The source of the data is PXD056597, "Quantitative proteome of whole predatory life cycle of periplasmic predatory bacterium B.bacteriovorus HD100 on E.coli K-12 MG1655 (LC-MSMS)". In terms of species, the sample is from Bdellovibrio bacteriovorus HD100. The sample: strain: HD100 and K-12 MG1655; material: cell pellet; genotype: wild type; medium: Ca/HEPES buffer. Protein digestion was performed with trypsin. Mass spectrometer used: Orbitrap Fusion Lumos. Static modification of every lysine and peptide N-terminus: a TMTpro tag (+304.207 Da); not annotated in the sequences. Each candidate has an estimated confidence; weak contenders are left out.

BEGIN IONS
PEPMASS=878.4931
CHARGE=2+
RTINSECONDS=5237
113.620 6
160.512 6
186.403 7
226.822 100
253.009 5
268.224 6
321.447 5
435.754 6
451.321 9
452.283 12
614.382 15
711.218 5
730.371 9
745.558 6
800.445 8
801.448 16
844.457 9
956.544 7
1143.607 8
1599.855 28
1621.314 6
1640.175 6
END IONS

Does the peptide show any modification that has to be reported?
No reportable modification.

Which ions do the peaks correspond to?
{"614.382": "y2", "452.283": "b1", "730.371": "b3", "451.321": "y1", "800.445": "y4", "956.544": "b5"}

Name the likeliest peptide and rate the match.
FYDLIADYK
Confidence: very high, 99%

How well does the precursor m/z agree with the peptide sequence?
The computed m/z is 878.4943; the error is therefore -1.3 ppm.

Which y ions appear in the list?
y1, y2 and y4.

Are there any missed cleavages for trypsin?
There are none.

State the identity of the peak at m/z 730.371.
Ion: b3. m/z: 730.371. Corresponds to the first 3 residues (FYD), charge 1+.